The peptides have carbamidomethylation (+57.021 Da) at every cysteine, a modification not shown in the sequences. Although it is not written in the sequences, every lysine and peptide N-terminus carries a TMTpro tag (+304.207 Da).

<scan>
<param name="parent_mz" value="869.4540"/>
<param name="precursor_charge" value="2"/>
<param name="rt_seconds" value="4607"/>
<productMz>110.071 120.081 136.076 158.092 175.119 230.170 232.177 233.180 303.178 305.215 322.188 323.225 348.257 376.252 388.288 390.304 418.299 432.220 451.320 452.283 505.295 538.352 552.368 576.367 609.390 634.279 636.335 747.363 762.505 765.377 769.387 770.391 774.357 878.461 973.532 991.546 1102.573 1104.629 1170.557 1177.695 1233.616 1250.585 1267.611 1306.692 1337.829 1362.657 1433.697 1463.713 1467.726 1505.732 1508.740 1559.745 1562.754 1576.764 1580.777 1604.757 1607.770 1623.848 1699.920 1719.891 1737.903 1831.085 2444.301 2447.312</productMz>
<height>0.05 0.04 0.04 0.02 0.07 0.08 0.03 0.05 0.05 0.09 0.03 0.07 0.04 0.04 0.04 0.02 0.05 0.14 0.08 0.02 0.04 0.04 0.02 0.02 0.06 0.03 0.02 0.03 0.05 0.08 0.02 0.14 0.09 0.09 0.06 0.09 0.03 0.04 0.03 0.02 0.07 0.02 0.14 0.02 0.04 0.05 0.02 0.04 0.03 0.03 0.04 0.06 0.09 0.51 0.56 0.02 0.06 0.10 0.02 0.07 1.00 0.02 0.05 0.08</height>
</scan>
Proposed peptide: AEMELLISDEAGR, probability 99%
PTMs: only the fixed ones | Formula: C67[13C]7H125N17[15N]2O26S | Explained intensity: 41% | Cleavages seen: 10 of 12 | Protein match: Ubiquitin carboxyl-terminal hydrolase (Usp20, A6JU13) | Observed mass: 1736.893 Da | Residues the ladder does not order: S8-D9, A11-G12
Annotated peaks: y1 175.119; y3 303.178; y4 432.220; y6 634.279; y7 747.363; y9 973.532; y10 1102.573; y11 1233.616; y12 1362.657; b1 376.252; b2 505.295; b3 636.335; b4 765.377; b5 878.461; b6 991.546; b7 1104.629; b9 1306.692; y1-NH3 158.092; a1 348.257; parent 1737.903; cleaved tag 305.215

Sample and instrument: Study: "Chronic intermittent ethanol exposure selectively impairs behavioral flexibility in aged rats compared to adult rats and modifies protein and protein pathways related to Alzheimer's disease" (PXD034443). Organism: Rattus norvegicus. Sample details: material: hippocampus; time: aged (70 weeks old at start); tmt mix: ethanol gavage and water gavage rats; fraction: 14. Enzyme used for proteolysis: trypsin. Run on Q Exactive HF.